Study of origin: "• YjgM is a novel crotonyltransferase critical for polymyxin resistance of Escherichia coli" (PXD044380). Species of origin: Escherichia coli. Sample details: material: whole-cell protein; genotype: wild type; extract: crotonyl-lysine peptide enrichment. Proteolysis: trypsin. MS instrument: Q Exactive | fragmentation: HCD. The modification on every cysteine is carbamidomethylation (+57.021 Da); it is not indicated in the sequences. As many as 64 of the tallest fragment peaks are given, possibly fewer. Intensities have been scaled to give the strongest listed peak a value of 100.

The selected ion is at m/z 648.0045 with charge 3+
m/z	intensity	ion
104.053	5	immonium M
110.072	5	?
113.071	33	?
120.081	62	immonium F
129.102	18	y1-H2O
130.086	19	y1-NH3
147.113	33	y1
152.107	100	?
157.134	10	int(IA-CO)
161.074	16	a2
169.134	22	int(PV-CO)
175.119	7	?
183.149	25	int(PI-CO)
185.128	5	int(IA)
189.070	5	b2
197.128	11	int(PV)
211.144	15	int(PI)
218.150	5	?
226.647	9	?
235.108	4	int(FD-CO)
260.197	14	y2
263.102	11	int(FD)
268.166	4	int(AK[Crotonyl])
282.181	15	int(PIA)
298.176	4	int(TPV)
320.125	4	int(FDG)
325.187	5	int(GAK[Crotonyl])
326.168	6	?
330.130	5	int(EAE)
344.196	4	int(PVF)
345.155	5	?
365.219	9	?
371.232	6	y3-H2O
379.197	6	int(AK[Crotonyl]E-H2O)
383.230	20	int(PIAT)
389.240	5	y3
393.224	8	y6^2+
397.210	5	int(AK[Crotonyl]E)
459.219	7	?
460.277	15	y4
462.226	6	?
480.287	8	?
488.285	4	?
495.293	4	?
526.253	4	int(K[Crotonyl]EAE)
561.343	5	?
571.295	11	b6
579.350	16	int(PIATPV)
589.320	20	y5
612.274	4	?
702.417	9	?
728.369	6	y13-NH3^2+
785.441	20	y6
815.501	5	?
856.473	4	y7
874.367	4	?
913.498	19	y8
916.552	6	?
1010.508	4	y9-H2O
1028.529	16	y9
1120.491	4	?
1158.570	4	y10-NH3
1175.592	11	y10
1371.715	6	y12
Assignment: GMPIATPVFDGAK[Crotonyl]EAEIK (prob. 99%)
Elemental formula: C88H140N20O27S; Calculated mass: 1940.9918 Da; Error: -0.0 ppm; Intensity explained: 68%; Bonds covered: 12 of 17; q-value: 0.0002; Source protein: DNA-directed RNA polymerase subunit beta (rpoB, P0A8V4); Taxon: Escherichia coli; Order not shown by the fragments: G1-M2, P3-T6, P7-V8